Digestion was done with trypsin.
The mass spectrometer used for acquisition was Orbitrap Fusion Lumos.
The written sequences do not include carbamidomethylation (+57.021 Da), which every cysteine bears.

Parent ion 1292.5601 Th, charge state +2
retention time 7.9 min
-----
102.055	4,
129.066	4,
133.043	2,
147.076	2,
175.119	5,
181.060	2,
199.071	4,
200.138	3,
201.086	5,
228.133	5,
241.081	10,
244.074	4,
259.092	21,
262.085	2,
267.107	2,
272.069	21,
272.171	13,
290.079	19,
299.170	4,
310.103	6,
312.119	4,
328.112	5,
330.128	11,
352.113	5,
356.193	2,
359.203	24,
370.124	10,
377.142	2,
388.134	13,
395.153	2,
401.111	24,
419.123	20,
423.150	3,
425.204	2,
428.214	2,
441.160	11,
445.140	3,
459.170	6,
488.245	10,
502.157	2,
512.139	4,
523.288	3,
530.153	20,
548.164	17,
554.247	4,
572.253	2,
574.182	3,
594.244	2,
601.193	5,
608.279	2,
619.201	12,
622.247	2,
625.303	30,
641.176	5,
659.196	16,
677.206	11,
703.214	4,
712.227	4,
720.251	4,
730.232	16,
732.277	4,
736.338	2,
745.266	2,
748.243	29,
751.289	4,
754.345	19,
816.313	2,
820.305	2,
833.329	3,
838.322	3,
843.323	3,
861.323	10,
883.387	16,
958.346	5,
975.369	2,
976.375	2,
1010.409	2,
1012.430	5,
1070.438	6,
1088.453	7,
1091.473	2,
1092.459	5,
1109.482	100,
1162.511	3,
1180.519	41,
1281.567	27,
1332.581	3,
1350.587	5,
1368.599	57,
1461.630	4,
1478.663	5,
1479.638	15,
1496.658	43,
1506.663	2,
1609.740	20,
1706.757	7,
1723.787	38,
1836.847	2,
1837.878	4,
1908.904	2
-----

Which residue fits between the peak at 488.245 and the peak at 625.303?
A residue mass of 137.059, that of histidine (H), matches the observed gap of 137.058.

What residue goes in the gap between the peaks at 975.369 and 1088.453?
The spacing of 113.084 matches leucine or isoleucine (L/I), whose residue mass is 113.084.

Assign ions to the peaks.
175.119 = y1 +R, 272.171 = y2 +P, 359.203 = y3 +S, 488.245 = y4 +E, 625.303 = y5 +H, 754.345 = y6 +E, 883.387 = y7 +E, 1012.430 = y8 +E, 1109.482 = y9 +P, 1180.519 = y10 +A, 1281.567 = y11 +T, 1368.599 = y12 +S, 1496.658 = y13 +Q, 1609.740 = y14 +I, 1723.787 = y15 +N, 290.079 = b2 +EC, 419.123 = b3 +E, 548.164 = b4 +E, 677.206 = b5 +E, 748.243 = b6 +A, 861.323 = b7 +I, 975.369 = b8 +N, 1088.453 = b9 +I, 608.279 = y5-NH3, 736.338 = y6-H2O, 1091.473 = y9-H2O, 1092.459 = y9-NH3, 1162.511 = y10-H2O, 1350.587 = y12-H2O, 1479.638 = y13-NH3, 1706.757 = y15-NH3, 272.069 = b2-H2O, 401.111 = b3-H2O, 530.153 = b4-H2O, 659.196 = b5-H2O, 730.232 = b6-H2O, 843.323 = b7-H2O, 958.346 = b8-NH3, 1070.438 = b9-H2O, 102.055 = a1, 262.085 = a2, 720.251 = a6, 833.329 = a7, 200.138 = int. IN-CO, 201.086 = int. EA, 228.133 = int. IN, 241.081 = int. EE-H2O, 259.092 = int. EE, 267.107 = int. EH, 299.170 = int. AIN, 312.119 = int. EEA-H2O, 330.128 = int. EEA, 356.193 = int. NIQ, 370.124 = int. EEE-H2O, 388.134 = int. EEE, 428.214 = int. EAIN, 459.170 = int. EEEA, 622.247 = int. PEEEH, 751.289 = int. PEEEHE, 133.043 = C(cam) immonium, 976.375 = b8 iso1

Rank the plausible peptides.
ECEEEAINIQSTAPEEEHESPR
Confidence: very high, 99%
Other contenders: none

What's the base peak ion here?
The ion y9 gives the peak at m/z 1109.482; it corresponds to the last 9 residues (PEEEHESPR), charge 1+.